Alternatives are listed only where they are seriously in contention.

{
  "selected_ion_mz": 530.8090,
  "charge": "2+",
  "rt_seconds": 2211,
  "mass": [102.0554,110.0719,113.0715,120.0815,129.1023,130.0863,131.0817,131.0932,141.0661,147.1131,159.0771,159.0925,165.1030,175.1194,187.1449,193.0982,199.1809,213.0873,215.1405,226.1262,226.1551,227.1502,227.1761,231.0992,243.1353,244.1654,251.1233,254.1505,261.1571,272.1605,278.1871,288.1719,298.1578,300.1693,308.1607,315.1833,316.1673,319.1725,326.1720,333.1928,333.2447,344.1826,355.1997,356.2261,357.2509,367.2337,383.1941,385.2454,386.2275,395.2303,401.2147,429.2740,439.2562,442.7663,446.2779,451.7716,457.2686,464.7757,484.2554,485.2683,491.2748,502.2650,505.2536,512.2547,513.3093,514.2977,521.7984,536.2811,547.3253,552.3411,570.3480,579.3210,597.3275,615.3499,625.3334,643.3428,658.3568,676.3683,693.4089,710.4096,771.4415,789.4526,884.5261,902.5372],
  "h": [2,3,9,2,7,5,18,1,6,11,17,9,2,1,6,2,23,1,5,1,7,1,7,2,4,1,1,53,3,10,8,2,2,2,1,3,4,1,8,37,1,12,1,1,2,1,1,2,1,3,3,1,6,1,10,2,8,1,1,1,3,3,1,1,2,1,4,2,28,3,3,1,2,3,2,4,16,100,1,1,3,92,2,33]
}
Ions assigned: 102.0554 E immonium, 129.1023 y(1)-H2O, 130.0863 y(1)-NH3, 131.0817 a(2), 141.0661 b(2)-H2O, 147.1131 y(1), 159.0771 b(2), 159.0925 W immonium, 187.1449 int(TL-CO), 199.1809 int(LI-CO), 213.0873 int(ET-H2O), 215.1405 int(TL), 227.1761 int(LI), 231.0992 int(ET), 243.1353 int(IE), 244.1654 a(3), 254.1505 b(3)-H2O, 272.1605 b(3), 300.1693 int(LW), 315.1833 y(2)-H2O, 316.1673 y(2)-NH3, 326.1720 int(IET-H2O), 333.1928 y(2), 344.1826 int(IET), 357.2509 a(4), 367.2337 b(4)-H2O, 385.2454 b(4), 386.2275 y(6)-H2O(2+), 395.2303 y(6)(2+), 442.7663 y(7)-H2O(2+), 446.2779 y(3), 451.7716 y(7)(2+), 457.2686 int(TLIE), 521.7984 p-H2O(2+), 547.3253 y(4), 597.3275 b(6)-H2O, 658.3568 y(5)-H2O, 676.3683 y(5), 710.4096 b(7)-H2O, 771.4415 y(6)-H2O, 789.4526 y(6), 884.5261 y(7)-H2O, 902.5372 y(7)
Plausible peptides:
#1 GTLIETLWK, probability 99%
Molecular formula: C50H81N11O14 | Calculated monoisotopic mass: 1059.5964 Da | Mass error: +6.6 ppm | Share of listed intensity explained: 86% | Bonds covered: 7 of 8

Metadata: The study's record names Nitratidesulfovibrio vulgaris str. Hildenborough and Methanococcus maripaludis S2. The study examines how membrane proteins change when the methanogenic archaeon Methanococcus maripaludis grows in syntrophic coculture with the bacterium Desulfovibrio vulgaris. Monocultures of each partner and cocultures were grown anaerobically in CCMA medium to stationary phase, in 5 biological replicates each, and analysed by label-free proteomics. Recorded for this sample: treatment: monoculture; material: whole cells; medium: CCMA medium, anaerobic, 37 °C; time: stationary phase. Digestion protease: trypsin. The mass spectrometer used was Orbitrap Exploris 480, with HCD as the fragmentation method.